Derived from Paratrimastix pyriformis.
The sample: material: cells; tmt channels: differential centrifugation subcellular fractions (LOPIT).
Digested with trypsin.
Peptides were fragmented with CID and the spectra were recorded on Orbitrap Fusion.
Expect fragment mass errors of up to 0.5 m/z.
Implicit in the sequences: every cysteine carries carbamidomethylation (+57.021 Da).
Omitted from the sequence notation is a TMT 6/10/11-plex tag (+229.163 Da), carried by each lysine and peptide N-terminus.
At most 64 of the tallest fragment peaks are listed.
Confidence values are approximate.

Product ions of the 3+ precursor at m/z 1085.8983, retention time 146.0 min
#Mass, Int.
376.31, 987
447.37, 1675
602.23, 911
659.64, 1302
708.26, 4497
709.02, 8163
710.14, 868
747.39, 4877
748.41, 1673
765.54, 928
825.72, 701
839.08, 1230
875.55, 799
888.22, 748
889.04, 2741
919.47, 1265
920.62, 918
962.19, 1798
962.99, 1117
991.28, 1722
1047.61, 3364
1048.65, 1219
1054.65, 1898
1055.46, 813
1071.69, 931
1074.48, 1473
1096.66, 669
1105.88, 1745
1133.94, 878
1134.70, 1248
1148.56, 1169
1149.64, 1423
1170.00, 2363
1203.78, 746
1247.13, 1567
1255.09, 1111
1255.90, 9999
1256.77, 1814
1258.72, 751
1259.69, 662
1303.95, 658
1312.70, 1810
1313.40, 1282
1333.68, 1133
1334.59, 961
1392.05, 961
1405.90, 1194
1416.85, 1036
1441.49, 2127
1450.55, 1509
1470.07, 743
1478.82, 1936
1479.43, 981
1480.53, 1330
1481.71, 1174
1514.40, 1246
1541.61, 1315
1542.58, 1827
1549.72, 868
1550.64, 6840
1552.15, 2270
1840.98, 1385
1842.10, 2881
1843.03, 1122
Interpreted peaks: y1 +K (376.31), y2 +A (447.37), y4 +NW (747.39), y6 +GN(+0.98) (919.47), y9 +TGA (1148.56), y11 +GQ (1333.68), y12 +F (1480.53), y15 +NFV (1840.98), b9 (1203.78), b11^2 +PD (708.26), b12^2 +N (765.54), b13^2 +F (839.08), b15^2 +VF (962.19), b17^2 +GQ (1054.65), b19^2 +TG (1133.94), b22^2 +AGN(+0.98) (1255.09), y10-H2O (1258.72), y25-NH3^2 (1470.07), b4 or b9^2 (602.23), y8 or b8 (1047.61), y4 M+1 (748.41), y6 M+1 (920.62), y11 M+1 (1334.59), y12 M+1 (1481.71)
Peptide candidates:
#1 AGPFGQIFRPDNFVFGQTGAGN(+0.98)NWAK | probable
#2 AGPFGQIFRPDNFVFGQTGAGNN(+0.98)WAK | outside chance
Localization is not certain.
PTMs: deamidation on N22; Precursor mass error: +2.0 ppm; Explained intensity: 33%; Backbone bonds with an ion: 12 of 25; Measured neutral mass: 3254.673 Da; Order taken from the database: A1-R9, P10-D11, G16-Q17, T18-G19, G21-N22, N23-W24